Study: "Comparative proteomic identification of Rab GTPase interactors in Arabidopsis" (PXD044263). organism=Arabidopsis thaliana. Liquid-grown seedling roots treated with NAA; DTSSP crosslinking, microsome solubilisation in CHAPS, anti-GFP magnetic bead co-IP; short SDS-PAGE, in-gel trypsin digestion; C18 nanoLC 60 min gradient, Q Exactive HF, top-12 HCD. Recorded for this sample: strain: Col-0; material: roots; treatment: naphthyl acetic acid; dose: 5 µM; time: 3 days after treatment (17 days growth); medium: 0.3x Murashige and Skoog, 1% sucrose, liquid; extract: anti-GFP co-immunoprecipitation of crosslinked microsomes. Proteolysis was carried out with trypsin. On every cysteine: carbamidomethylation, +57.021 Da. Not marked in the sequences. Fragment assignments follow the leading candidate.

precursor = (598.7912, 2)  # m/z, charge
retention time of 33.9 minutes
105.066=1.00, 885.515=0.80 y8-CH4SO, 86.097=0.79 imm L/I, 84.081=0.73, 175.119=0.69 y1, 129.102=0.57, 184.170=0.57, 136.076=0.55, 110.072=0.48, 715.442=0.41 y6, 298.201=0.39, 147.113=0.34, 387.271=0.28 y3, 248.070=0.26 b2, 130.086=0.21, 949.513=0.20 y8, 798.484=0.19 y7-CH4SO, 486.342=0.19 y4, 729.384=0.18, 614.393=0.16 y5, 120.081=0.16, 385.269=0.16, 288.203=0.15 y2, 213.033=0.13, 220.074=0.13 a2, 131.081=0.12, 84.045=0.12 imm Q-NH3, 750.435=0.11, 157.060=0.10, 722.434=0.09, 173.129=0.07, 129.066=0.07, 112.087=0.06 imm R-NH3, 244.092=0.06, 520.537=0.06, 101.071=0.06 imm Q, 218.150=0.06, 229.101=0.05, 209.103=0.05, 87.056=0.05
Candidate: SCSM(ox)TQVVLR
Probability: 0.99
Measured neutral mass: 1195.568 Da | Stretches of unproven order: S1-C2, S3-M4